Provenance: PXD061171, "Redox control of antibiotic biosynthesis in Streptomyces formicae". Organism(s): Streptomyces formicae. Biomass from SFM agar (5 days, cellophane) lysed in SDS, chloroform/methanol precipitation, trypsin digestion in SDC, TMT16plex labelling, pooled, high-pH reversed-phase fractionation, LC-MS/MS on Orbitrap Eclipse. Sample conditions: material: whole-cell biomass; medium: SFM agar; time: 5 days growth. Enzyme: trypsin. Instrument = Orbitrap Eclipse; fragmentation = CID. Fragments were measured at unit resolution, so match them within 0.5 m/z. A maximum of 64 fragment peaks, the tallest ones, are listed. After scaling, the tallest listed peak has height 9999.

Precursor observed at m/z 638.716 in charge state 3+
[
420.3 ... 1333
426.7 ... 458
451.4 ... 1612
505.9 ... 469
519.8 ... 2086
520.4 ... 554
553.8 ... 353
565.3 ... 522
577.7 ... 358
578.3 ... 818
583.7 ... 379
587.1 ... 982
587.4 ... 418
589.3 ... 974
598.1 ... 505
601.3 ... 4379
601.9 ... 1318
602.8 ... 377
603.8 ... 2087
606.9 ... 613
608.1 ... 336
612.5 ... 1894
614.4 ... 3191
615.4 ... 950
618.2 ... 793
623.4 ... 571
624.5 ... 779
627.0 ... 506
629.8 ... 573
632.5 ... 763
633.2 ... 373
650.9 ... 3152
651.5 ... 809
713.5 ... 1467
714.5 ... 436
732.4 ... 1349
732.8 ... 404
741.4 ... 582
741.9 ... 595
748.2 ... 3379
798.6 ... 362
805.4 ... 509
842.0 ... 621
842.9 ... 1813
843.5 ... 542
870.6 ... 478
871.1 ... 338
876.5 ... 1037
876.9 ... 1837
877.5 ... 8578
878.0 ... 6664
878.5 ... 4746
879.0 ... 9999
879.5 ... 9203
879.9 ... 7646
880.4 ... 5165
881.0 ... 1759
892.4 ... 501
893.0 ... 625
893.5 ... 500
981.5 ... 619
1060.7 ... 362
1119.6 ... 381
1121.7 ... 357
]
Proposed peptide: [TMTpro]-DK[TMTpro]WYVYK[TMTpro] - high, 99%
PTMs: a TMTpro tag on the N-terminus, a TMTpro tag on K2 and a TMTpro tag on K7; Elemental formula: C74[13C]21H143N13[15N]6O21; Calculated mass: 1913.1233 Da; Bonds covered: 5 of 6; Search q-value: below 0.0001; Protein match: Membrane protein (KY5_4097, A0A291QCD8); Residues: 169-175; Species: Streptomyces formicae
Labelled peaks:
[
420.3 ... 1333 "b1"
426.7 ... 458 "?"
451.4 ... 1612 "y1"
505.9 ... 469 "?"
519.8 ... 2086 "b3++"
520.4 ... 554 "?"
553.8 ... 353 "?"
565.3 ... 522 "?"
577.7 ... 358 "?"
578.3 ... 818 "?"
583.7 ... 379 "?"
587.1 ... 982 "?"
587.4 ... 418 "?"
589.3 ... 974 "?"
598.1 ... 505 "?"
601.3 ... 4379 "b4++"
601.9 ... 1318 "?"
602.8 ... 377 "?"
603.8 ... 2087 "?"
606.9 ... 613 "?"
608.1 ... 336 "?"
612.5 ... 1894 "?"
614.4 ... 3191 "y2"
615.4 ... 950 "y2 isotope"
618.2 ... 793 "?"
623.4 ... 571 "?"
624.5 ... 779 "?"
627.0 ... 506 "?"
629.8 ... 573 "?"
632.5 ... 763 "?"
633.2 ... 373 "?"
650.9 ... 3152 "b5++"
651.5 ... 809 "?"
713.5 ... 1467 "y3"
714.5 ... 436 "y3 isotope"
732.4 ... 1349 "b6++"
732.8 ... 404 "?"
741.4 ... 582 "?"
741.9 ... 595 "?"
748.2 ... 3379 "y6++"
798.6 ... 362 "?"
805.4 ... 509 "?"
842.0 ... 621 "?"
842.9 ... 1813 "?"
843.5 ... 542 "?"
870.6 ... 478 "?"
871.1 ... 338 "?"
876.5 ... 1037 "y4"
876.9 ... 1837 "?"
877.5 ... 8578 "?"
878.0 ... 6664 "?"
878.5 ... 4746 "?"
879.0 ... 9999 "?"
879.5 ... 9203 "?"
879.9 ... 7646 "?"
880.4 ... 5165 "?"
881.0 ... 1759 "?"
892.4 ... 501 "?"
893.0 ... 625 "?"
893.5 ... 500 "?"
981.5 ... 619 "?"
1060.7 ... 362 "?"
1119.6 ... 381 "?"
1121.7 ... 357 "?"
]